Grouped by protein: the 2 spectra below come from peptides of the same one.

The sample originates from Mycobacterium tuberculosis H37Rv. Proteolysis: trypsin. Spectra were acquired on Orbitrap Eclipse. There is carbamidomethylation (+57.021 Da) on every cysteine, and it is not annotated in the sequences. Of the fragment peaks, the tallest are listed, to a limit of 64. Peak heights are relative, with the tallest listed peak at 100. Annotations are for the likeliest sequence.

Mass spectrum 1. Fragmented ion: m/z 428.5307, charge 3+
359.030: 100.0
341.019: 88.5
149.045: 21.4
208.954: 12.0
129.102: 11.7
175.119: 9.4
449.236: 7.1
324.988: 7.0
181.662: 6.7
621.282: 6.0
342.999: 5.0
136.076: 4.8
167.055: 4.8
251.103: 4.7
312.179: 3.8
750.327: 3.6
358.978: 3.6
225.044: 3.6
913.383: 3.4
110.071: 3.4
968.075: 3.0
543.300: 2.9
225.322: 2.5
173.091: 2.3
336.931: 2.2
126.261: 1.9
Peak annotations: 110.071 Imm-H | 129.102 a2 | 136.076 Imm-Y | 175.119 y1 | 312.179 y2 | 449.236 y3 | 621.282 y5 | 750.327 y6 | 913.383 y7
Suggested sequence: VGVDYEGDHHR - confident, 99%

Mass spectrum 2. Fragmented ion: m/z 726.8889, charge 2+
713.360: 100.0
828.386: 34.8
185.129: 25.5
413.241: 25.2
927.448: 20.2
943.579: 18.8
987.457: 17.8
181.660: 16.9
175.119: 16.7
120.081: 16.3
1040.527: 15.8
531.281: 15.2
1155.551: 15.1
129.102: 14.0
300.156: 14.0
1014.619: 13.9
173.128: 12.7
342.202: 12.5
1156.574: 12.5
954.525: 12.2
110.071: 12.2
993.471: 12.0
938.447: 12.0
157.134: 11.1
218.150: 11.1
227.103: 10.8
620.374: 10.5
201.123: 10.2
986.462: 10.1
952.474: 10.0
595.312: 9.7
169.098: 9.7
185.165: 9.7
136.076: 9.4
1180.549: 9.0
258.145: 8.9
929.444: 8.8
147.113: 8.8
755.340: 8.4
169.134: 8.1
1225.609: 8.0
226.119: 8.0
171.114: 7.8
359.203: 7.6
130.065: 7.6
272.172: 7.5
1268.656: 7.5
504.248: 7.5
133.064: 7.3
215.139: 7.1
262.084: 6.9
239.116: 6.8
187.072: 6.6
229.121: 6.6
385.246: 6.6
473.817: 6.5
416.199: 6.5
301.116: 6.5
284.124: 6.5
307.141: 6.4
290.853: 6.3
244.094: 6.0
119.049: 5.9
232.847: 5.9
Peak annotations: 157.134 a2 | 175.119 y1 | 185.129 b2 | 226.119 internal PGA | 272.172 y2 | 300.156 internal ALD | 342.202 internal LDL | 359.203 y3 | 385.246 a4 | 413.241 b4 | 713.360 y7 | 828.386 y8 | 927.448 y9 | 1040.527 y10 | 1155.551 y11 | 1268.656 y12
Suggested sequence: IALDLVDPGAESPR - confident, 99%

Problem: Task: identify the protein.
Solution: Cullin, a subunit of E3 ubiquitin ligase (Rv3517, O53562).

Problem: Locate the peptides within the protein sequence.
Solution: IALDLVDPGAESPR (167-180), VGVDYEGDHHR (222-232).

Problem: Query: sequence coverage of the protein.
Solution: 25 of 279 residues, which is 9%.